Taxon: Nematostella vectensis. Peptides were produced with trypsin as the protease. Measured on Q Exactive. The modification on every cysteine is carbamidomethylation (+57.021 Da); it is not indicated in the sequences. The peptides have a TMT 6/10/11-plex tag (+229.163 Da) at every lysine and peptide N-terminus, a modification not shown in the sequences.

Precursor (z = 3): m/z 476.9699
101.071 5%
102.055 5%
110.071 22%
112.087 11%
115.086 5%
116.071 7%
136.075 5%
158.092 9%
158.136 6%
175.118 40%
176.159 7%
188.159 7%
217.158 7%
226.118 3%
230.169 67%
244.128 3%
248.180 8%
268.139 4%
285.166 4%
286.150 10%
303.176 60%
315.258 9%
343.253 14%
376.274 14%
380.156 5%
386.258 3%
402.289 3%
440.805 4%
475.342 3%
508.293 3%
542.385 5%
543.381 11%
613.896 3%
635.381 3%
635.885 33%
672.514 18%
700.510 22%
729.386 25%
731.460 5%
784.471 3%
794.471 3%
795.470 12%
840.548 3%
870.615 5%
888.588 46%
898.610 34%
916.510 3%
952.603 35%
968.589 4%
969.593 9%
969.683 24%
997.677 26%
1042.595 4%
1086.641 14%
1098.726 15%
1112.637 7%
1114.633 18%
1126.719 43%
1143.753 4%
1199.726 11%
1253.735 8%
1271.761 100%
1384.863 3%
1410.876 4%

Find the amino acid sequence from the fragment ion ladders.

Taking the precursor at m/z 476.9699 with its charge of 3+, we get a neutral mass of 1427.888 Da.

Take water plus a proton (19.018) as the start and read the y series from the C-terminus:
y1 175.118: +156.100 = R
y2 303.176: +128.058 = Q
y ion 729.386: +426.210 = a stretch that the mass alone does not identify
y ion 1086.641: +357.255 = K(+229.16)
Remaining mass between the last y ion and MH+: 342.25 = L/I with the terminal +229.16

Series: b; read from: N-terminus; start: a proton (1.007):
b1 343.253: +342.246 = L/I with the terminal +229.16
b2 700.510: +357.257 = K(+229.16)
b4 898.610: +198.100 = perhaps P + T (order unknown)
b5 997.677: +99.067 = V
b6 1126.719: +129.042 = E
Remainder from the last b ion to MH+ minus water: 284.17 = perhaps Q + R (order unknown)

Putting the steps together: LK<198.100>VEQR. This is not a full sequence. Mass does not tell L from I, so L stands for either.

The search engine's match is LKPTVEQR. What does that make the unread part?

PT weighs 198.100, for the gap of 198.100.
Calculated mass 1427.887 Da; observed 1427.888 Da.

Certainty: 99%
Fragment matches: 101.07 imm(Q), 102.06 imm(E), 112.09 imm(R-NH3), 158.09 y1-NH3, 175.12 y1, 230.17 whole tag, 285.17 y2-H2O, 286.15 y2-NH3, 303.18 y2, 315.26 a1, 343.25 b1, 440.81 b4-H2O^2, 672.51 a2, 700.51 b2, 729.39 y6, 870.62 a4, 898.61 b4, 969.68 a5, 997.68 b5, 1086.64 y7, 1098.73 a6, 1126.72 b6